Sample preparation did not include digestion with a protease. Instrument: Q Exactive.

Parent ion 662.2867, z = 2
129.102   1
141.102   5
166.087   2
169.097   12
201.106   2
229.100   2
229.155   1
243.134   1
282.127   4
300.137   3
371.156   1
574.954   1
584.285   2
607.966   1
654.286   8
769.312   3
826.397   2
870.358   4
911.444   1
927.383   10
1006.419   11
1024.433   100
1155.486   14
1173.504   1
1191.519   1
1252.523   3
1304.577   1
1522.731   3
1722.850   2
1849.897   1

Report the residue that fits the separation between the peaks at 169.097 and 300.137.
A difference of 131.040 is observed; it matches methionine (M), residue mass 131.040.

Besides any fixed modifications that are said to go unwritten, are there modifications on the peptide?
The answer is no.

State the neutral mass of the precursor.
1322.559 Da, calculated as (m/z − 1.00728) × 2.

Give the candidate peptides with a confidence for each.
APMPGTDSSSRSM
Assignment confidence: 99%

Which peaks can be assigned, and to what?
1024.43 y10; 1155.49 y11; 169.10 b2; 1006.42 y10-H2O; 927.38 y9; 654.29 y6; 141.10 a2; 282.13 b3-H2O; 870.36 y8; 769.31 y7; 1252.52 y12; 300.14 b3; 201.11 internal-PM-CO; 229.10 internal-PM; 371.16 internal-PGTD

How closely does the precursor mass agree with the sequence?
That is an error of -0.5 ppm, since the calculated m/z is 662.2870.

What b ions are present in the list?
b2 and b3.